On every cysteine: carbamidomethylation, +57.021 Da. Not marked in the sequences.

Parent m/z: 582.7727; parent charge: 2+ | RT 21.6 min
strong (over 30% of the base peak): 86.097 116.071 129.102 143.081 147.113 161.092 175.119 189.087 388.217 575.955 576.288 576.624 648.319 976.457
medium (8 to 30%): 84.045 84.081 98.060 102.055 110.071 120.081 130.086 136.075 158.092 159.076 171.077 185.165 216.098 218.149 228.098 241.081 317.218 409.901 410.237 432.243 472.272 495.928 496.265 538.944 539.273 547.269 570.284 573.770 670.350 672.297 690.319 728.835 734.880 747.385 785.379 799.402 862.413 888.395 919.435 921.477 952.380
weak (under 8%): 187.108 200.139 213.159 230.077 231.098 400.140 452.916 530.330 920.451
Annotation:
y1 +K	147.113
y2 +A	218.149
y3 +V	317.218
y4 +D	432.243
y5 +D	547.269
y6 +T	648.319
y7 +V	747.385
y8 +D	862.413
y9 +G	919.435
y10 +G	976.457
b2 +ST	189.087
y1-H2O	129.102
y1-NH3	130.086
y2-H2O	200.139
b2-H2O	171.077
b3-H2O	228.098
b5-H2O	400.140
a2	161.092
precursor-H2O²⁺	573.770
int TGG	216.098
int GGD	230.077
imm(K-NH3)	84.081
Assignment: STGGDVTDDVAK
Confidence: near certain
Modified residues: none
Monoisotopic mass: 1163.5306 Da
Matched intensity: 45%
Bond coverage: 10 of 11
Protein: Uncharacterized protein (100116369, A0A7M7LLB1)
Position in protein: 110-121
Taxon: Nasonia vitripennis
Order taken from the database: S1-T2

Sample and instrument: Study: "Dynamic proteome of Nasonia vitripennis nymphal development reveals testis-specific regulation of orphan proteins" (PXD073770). Sampled organism(s): Nasonia vitripennis. enzyme=trypsin. Note that the instrument was Q Exactive HF.